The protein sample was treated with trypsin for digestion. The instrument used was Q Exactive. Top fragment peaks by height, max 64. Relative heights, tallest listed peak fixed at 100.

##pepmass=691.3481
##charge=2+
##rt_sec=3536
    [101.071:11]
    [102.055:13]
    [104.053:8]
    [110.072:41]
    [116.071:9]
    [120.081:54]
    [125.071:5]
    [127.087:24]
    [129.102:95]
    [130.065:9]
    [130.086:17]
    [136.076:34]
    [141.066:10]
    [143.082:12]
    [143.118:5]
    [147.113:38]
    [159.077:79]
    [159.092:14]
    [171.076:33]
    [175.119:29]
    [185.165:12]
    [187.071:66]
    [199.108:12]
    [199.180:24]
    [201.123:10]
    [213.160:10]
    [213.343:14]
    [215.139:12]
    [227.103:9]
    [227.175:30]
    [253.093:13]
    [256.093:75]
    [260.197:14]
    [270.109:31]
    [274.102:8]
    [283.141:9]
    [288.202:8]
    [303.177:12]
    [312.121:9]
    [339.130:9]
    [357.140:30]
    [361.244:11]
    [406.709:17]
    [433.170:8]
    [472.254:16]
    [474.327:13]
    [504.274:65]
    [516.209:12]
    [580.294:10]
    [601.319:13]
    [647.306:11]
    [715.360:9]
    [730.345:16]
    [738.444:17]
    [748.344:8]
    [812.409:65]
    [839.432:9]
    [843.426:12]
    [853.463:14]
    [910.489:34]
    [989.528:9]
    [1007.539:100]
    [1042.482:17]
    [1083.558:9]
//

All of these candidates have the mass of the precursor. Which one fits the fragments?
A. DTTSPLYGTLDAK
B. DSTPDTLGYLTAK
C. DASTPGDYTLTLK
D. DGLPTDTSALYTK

Answer: C

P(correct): 99%
Fragment assignments: 129.102 (y1-H2O); 130.086 (y1-NH3); 136.076 (immonium Y); 147.113 (y1); 159.077 (a2); 187.071 (b2); 199.108 (internal TP); 215.139 (internal TL); 256.093 (b3-H2O); 260.197 (y2); 270.109 (internal PGD); 274.102 (b3); 357.140 (b4-H2O); 361.244 (y3); 433.170 (internal PGDY); 474.327 (y4); 504.274 (y9++); 647.306 (internal PGDYTL); 738.444 (y6); 853.463 (y7); 910.489 (y8); 989.528 (y9-H2O); 1007.539 (y9)